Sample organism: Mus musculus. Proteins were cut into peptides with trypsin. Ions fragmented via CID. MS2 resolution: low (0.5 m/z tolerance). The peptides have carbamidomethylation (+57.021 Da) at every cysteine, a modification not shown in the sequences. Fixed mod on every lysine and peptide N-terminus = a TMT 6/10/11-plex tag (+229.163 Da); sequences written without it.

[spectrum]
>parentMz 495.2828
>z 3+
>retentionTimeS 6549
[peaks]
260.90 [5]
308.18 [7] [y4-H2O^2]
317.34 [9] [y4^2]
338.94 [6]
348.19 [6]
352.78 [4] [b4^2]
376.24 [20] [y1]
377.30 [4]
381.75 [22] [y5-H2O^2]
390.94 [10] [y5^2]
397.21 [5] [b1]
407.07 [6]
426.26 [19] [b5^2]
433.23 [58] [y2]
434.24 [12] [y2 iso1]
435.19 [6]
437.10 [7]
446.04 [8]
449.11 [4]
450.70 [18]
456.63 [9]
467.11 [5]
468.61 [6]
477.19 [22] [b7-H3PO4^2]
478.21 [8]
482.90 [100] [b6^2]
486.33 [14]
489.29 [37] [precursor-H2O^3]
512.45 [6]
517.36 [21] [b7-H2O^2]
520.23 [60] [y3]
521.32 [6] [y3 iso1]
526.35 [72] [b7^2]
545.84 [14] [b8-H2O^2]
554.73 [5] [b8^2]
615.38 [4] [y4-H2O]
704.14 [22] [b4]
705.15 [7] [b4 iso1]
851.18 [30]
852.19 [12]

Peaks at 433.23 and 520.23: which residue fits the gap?
A difference of 87.00 is observed; it matches serine (S), residue mass 87.03.

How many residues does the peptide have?
Residue count: 9.

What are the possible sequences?
S[+79.9663]PPIFLSGK
Match confidence: secure, 99%
Alternative assignments: nothing close

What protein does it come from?
General transcription factor II-I (Gtf2i, Q3UHU8), residues 783 to 791.